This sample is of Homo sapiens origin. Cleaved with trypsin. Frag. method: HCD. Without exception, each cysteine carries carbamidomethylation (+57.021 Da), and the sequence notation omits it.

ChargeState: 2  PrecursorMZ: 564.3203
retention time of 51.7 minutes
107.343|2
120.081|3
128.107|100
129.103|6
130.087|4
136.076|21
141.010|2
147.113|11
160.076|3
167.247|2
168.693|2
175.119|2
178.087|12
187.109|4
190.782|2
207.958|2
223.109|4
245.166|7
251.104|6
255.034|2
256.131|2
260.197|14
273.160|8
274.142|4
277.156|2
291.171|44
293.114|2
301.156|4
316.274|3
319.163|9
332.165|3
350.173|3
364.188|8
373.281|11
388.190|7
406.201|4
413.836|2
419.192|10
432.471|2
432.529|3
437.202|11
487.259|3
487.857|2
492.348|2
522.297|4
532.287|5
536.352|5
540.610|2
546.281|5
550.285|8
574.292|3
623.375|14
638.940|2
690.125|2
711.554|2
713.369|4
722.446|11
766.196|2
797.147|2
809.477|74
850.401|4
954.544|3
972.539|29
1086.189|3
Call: (ac)-LYSVSYLLK
Conf.: very high
Other possibilities: -
PTMs: acetylation on the N-terminus
Calculated monoisotopic mass: 1126.6274 Da
Error: -1.2 ppm
Share of listed intensity explained: 76%
Bonds covered: 8 of 8
Protein: Filamin-A (FLNA, P21333)
Protein positions: 2613-2621
Taxon: Homo sapiens
Measured neutral mass: 1126.626 Da
Residues whose order the peaks leave open: none
Peak identities: 147.113 = y1, 260.197 = y2, 373.281 = y3, 536.352 = y4, 623.375 = y5, 722.446 = y6, 809.477 = y7, 972.539 = y8, 319.163 = b2, 406.201 = b3, 129.103 = y1-H2O, 130.087 = y1-NH3, 301.156 = b2-H2O, 388.190 = b3-H2O, 487.259 = b4-H2O, 574.292 = b5-H2O, 128.107 = a1, 291.171 = a2, 187.109 = internal SV, 223.109 = internal YS-CO, 251.104 = internal YS, 277.156 = internal YL, 350.173 = internal YSV, 364.188 = internal SYL, 437.202 = internal YSVS, 136.076 = imm. Y